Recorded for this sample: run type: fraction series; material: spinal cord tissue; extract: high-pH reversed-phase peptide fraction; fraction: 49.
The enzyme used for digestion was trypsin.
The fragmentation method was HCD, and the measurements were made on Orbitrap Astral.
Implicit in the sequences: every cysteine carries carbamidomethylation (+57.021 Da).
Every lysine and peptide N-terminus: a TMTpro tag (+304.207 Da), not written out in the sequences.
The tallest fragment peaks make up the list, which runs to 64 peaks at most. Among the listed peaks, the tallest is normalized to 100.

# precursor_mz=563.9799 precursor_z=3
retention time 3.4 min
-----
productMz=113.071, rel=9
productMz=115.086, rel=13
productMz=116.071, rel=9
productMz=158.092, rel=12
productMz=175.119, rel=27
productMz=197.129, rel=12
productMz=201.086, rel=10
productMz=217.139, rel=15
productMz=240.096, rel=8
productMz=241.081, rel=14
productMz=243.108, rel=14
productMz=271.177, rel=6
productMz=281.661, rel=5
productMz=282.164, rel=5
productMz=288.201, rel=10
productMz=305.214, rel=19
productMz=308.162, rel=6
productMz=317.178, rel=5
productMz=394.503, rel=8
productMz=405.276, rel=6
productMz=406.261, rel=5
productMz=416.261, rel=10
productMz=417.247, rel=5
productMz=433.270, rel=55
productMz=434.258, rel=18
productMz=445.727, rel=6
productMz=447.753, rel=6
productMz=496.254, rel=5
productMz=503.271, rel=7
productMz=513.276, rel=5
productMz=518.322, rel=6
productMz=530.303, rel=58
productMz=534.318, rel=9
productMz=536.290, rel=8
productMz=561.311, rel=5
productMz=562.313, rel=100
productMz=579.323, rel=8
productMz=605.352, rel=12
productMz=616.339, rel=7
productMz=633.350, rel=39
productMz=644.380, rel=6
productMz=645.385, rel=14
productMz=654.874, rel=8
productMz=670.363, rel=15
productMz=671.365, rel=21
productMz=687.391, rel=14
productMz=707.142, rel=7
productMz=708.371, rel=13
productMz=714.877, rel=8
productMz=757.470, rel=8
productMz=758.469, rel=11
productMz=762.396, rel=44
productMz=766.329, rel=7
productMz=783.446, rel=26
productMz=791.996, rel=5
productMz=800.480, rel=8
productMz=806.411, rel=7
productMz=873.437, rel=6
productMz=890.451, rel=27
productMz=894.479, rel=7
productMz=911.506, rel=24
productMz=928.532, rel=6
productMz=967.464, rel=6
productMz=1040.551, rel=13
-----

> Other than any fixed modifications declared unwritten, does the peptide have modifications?
Yes, record citrullination on R7.

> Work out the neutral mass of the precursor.
M = (m/z − 1.00728) × 3 = 1688.918 Da.

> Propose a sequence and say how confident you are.
  QEAEQLR(cit)NQIR, 0.90

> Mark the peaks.
158.092 is y1-NH3; 175.119 is y1; 201.086 is int. EA; 243.108 is int. NQ; 271.177 is y2-NH3; 288.201 is y2; 305.214 is intact tag; 405.276 is a1; 416.261 is y3; 433.270 is b1; 513.276 is y4-NH3; 530.303 is y4; 534.318 is a2; 562.313 is b2; 605.352 is a3; 633.350 is b3; 670.363 is y5-NH3; 687.391 is y5; 762.396 is b4; 783.446 is y6-NH3; 800.480 is y6; 873.437 is b5-NH3; 890.451 is b5; 911.506 is y7-NH3; 928.532 is y7; 1040.551 is y8-NH3

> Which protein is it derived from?
Guanine nucleotide-binding protein G(I)/G(S)/G(T) subunit beta-2 (GNB2, P62879), residues 9 to 19.